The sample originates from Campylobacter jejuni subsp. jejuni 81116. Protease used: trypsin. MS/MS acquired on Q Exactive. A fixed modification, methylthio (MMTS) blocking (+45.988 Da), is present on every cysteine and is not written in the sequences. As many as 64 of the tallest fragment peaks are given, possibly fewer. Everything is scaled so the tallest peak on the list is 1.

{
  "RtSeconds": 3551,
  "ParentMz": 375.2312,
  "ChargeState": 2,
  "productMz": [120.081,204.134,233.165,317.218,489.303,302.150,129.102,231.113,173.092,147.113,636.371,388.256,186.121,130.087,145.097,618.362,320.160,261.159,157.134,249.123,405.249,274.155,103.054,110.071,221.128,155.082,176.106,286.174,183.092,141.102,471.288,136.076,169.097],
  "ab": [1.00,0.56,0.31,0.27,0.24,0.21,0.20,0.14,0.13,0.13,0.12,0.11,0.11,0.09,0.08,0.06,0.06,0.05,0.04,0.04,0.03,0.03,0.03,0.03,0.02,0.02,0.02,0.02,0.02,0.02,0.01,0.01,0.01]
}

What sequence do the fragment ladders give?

From precursor m/z 375.2312 and charge 2+, the neutral mass comes to 748.448 Da.

The y-ion series, read from the C-terminus, with a start of 19.018 (water plus a proton):
y1 147.113: +128.095 = K
y2 204.134: +57.021 = G
y3 317.218: +113.084 = L/I
y4 388.256: +71.038 = A
y5 489.303: +101.047 = T
y6 636.371: +147.068 = F
Spacing between the final y ion and MH+: 113.08 = L/I

Matched peptide: LFTAIGK. Calculated mass: 748.448 Da. The ladders do not distinguish L from I.

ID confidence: 99%
Matched peaks: [(120.081, "immonium F"), (129.102, "y1-H2O"), (130.087, "y1-NH3"), (145.097, "internal TA-CO"), (147.113, "y1"), (155.082, "internal TA-H2O"), (173.092, "internal TA"), (204.134, "y2"), (221.128, "internal FT-CO"), (231.113, "internal FT-H2O"), (233.165, "a2"), (249.123, "internal FT"), (261.159, "b2"), (286.174, "internal TAI"), (302.150, "internal FTA-H2O"), (317.218, "y3"), (320.160, "internal FTA"), (388.256, "y4"), (471.288, "y5-H2O"), (489.303, "y5"), (618.362, "y6-H2O"), (636.371, "y6")]